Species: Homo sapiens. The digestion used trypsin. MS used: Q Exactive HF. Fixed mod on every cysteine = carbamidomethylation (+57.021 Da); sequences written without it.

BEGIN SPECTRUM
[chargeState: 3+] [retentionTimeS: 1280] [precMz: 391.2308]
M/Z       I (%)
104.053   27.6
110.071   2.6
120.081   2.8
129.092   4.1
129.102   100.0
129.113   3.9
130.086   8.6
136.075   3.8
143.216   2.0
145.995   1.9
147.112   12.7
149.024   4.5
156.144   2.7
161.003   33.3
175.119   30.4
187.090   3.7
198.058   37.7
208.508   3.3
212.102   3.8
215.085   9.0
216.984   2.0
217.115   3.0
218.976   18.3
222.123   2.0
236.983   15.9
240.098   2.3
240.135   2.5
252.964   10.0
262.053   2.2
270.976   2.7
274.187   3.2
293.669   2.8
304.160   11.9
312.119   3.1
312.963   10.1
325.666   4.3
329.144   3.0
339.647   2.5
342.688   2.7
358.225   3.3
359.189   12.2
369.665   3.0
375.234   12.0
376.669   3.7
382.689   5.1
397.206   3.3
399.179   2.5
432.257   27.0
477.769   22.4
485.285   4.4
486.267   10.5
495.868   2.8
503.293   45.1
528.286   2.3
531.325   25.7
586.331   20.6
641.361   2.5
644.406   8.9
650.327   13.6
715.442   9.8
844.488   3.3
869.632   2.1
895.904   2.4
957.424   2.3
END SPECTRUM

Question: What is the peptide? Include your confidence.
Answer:
1. AKQEALVKER 99%

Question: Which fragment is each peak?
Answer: y1 at 175.119, y2 at 304.160, y3 at 432.257, y4 at 531.325, y5 at 644.406, y6 at 715.442, y6++ at 358.225, y7 at 844.488, b5 at 528.286, b6 at 641.361, y8-H2O++ at 477.769, int(QEA) at 329.144, imm. R at 129.113

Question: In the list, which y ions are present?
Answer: y1, y2, y3, y4, y5, y6 and y7.

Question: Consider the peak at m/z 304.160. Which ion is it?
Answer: The ion y2 gives the peak at m/z 304.160; it corresponds to the last 2 residues (ER), charge 1+.

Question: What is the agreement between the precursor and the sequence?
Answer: The theoretical value, m/z 391.2313, yields a relative error of -1.3 ppm.

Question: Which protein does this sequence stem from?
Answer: Protein FAM50A (FAM50A, Q14320), residues 75 to 84.